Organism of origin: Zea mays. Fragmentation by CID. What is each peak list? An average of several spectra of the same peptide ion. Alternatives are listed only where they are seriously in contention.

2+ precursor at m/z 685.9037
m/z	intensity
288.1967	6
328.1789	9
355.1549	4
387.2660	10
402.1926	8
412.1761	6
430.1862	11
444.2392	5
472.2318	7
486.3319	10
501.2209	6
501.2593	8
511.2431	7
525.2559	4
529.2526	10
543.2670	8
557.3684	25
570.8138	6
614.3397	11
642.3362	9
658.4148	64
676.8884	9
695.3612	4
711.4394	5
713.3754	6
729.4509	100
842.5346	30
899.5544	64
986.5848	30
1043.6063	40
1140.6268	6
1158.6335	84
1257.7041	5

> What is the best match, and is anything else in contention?
1) LVDGSGLATAVVLR (99%)

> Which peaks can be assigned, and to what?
[(288.1967, "y(2)"), (328.1789, "b(3)"), (387.2660, "y(3)"), (444.2392, "a(5)"), (472.2318, "b(5)"), (486.3319, "y(4)"), (501.2593, "a(6)"), (511.2431, "b(6)-H2O"), (529.2526, "b(6)"), (557.3684, "y(5)"), (570.8138, "y(12)-H2O^2+"), (614.3397, "a(7)"), (642.3362, "b(7)"), (658.4148, "y(6)"), (676.8884, "parent-H2O^2+"), (695.3612, "b(8)-H2O"), (711.4394, "y(7)-H2O"), (713.3754, "b(8)"), (729.4509, "y(7)"), (842.5346, "y(8)"), (899.5544, "y(9)"), (986.5848, "y(10)"), (1043.6063, "y(11)"), (1140.6268, "y(12)-H2O"), (1158.6335, "y(12)"), (1257.7041, "y(13)")]